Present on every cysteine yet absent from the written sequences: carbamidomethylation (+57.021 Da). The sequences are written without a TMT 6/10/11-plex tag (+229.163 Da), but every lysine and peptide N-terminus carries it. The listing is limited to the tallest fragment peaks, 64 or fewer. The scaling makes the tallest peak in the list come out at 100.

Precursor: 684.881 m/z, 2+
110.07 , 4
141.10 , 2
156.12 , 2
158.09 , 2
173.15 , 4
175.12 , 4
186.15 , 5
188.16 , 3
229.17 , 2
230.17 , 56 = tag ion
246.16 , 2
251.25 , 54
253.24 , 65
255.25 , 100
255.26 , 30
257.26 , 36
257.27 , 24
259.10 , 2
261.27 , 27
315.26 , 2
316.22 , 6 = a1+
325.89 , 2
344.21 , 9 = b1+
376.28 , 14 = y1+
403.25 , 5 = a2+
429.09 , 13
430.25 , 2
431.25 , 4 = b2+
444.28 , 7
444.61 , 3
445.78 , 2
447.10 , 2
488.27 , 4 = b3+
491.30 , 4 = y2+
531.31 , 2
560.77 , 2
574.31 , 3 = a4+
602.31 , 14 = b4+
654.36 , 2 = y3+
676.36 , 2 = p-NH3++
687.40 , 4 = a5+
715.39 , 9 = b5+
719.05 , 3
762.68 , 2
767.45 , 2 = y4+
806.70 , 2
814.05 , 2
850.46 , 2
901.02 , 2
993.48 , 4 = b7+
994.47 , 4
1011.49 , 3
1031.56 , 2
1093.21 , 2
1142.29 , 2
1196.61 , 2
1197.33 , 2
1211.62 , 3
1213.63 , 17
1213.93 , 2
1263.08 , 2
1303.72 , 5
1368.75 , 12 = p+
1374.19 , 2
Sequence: NSGNLYDK [strong]
Explained intensity: 25%
Bond coverage: 7 of 7
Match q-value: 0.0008
Protein: Dolichyl-diphosphooligosaccharide--protein glycosyltransferase subunit STT3B (A0A3Q2G7D5)
Organism: Cyprinodon variegatus
Observed mass: 1367.747 Da
Residues whose order the peaks leave open: none

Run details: Organism: Cyprinodon variegatus. Recorded for this sample: run type: fraction series; material: liver; sex: male; TMT mix: 5 ethinyl estradiol 100 ng/L pools and 5 solvent control (DMSO) pools; time: 7 days exposure. Protease used: trypsin. The mass spectrometer used for acquisition was LTQ Orbitrap Elite.